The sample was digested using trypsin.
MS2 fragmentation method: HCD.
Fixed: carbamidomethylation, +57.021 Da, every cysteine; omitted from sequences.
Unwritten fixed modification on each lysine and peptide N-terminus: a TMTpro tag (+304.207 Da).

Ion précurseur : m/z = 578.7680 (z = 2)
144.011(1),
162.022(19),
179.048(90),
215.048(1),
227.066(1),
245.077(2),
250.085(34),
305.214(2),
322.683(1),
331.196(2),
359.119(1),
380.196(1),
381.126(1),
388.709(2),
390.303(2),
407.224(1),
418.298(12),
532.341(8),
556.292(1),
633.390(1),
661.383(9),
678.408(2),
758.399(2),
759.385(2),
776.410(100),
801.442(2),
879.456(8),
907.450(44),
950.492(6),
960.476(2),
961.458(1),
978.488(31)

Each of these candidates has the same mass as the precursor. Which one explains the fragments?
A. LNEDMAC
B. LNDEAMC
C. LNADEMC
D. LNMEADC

Answer: A

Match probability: 99%
Assignments:
* 179.05 = y_1
* 250.09 = y_2
* 381.13 = y_3
* 418.30 = b_1
* 532.34 = b_2
* 661.38 = b_3
* 776.41 = b_4
* 907.45 = b_5
* 978.49 = b_6
* 758.40 = b_4-H2O
* 759.39 = b_4-NH3
* 960.48 = b_6-H2O
* 961.46 = b_6-NH3
* 390.30 = a_1
* 633.39 = a_3
* 879.46 = a_5
* 950.49 = a_6
* 227.07 = int(ED-H2O)
* 245.08 = int(ED)
* 359.12 = int(NED)
* 305.21 = intact tag